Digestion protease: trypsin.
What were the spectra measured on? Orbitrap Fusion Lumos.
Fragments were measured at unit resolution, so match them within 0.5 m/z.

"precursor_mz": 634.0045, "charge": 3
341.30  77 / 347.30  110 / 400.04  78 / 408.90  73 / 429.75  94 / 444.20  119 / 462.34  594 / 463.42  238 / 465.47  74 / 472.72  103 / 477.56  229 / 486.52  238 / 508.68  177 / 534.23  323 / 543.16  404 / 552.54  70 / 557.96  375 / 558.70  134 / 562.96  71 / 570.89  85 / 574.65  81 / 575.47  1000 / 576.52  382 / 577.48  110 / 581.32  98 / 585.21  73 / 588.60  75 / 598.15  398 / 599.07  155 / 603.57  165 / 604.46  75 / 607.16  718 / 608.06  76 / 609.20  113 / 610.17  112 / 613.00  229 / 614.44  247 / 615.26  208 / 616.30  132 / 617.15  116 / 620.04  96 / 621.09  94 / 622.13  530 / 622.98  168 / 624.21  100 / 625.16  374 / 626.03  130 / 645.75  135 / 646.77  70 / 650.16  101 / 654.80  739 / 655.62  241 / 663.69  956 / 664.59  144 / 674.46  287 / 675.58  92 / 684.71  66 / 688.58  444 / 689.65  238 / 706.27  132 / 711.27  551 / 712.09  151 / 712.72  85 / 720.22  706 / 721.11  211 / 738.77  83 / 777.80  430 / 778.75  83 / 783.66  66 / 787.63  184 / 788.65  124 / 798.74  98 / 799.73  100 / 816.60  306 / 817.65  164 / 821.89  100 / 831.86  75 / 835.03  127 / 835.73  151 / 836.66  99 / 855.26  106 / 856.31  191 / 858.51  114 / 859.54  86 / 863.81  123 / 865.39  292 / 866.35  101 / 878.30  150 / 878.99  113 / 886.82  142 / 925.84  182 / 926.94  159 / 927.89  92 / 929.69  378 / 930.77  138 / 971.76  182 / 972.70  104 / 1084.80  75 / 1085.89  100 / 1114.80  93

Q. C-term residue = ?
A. Arginine, R.

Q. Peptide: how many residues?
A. The peptide has 17 residues.

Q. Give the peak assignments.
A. {"347.30": "y3", "408.90": "y7²⁺", "462.34": "y4", "463.42": "y4 13C", "465.47": "y8²⁺", "486.52": "b9²⁺", "543.16": "b10²⁺", "575.47": "y5", "576.52": "y5 13C", "598.15": "b11-H2O²⁺", "607.16": "b11²⁺", "663.69": "b12²⁺", "688.58": "y6", "689.65": "y6 13C", "720.22": "b13²⁺", "777.80": "b14²⁺", "816.60": "y7", "817.65": "y7 13C", "835.03": "b15²⁺", "858.51": "b8", "863.81": "b16²⁺", "929.69": "y8", "930.77": "y8 13C", "1084.80": "b10"}

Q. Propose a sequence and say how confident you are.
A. AHSSIFNTLLQLLDDGR - 0.99

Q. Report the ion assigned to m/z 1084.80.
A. The peak at m/z 1084.80 is assigned to b10, which represents the first 10 residues (AHSSIFNTLL), charge 1+.

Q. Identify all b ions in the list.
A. b8, b9, b10, b11, b12, b13, b14, b15 and b16.